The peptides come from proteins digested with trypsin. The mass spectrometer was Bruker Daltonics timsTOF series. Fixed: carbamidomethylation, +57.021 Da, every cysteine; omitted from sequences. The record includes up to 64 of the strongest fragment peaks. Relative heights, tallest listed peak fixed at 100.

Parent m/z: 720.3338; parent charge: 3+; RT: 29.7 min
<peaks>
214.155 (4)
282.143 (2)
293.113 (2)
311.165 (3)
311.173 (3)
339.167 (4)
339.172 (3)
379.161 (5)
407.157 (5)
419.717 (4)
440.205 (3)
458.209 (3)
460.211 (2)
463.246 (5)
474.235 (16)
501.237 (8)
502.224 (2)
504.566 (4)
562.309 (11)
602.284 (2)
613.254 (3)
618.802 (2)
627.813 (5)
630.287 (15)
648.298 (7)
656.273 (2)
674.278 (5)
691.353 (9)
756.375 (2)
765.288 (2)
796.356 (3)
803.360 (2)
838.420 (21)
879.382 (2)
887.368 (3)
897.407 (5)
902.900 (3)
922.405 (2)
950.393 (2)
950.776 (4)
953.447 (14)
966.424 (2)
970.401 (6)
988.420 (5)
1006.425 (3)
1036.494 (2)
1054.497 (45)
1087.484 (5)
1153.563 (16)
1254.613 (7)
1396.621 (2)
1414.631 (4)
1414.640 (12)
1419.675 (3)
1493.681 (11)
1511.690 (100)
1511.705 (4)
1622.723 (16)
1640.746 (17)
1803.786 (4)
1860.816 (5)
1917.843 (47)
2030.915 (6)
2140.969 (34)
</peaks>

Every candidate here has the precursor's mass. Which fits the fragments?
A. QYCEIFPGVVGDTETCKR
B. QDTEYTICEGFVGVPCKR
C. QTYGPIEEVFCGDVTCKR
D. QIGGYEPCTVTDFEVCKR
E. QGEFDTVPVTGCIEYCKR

It's D: QIGGYEPCTVTDFEVCKR.

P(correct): 99%
Interpreted peaks:
214.155 a2
282.143 b3-NH3
293.113 int. YE
339.167 b4-NH3
407.157 int. GGYE
419.717 y6²⁺
458.209 int. PCTV
463.246 y3
501.237 b5-H2O
502.224 b5-NH3
562.309 y4
618.802 y10-H2O²⁺
627.813 y10²⁺
630.287 b6-H2O
648.298 b6
674.278 int. PCTVTD
691.353 y5
838.420 y6
887.368 b8-H2O
922.405 y15-NH3²⁺
953.447 y7
988.420 b9-H2O
1006.425 b9
1036.494 y8-H2O
1054.497 y8
1087.484 b10-H2O
1153.563 y9
1254.613 y10
1396.621 y11-H2O
1414.640 y11
1493.681 y12-H2O
1511.705 y12
1622.723 y13-H2O
1640.746 y13
1803.786 y14
1860.816 y15
1917.843 y16
2030.915 y17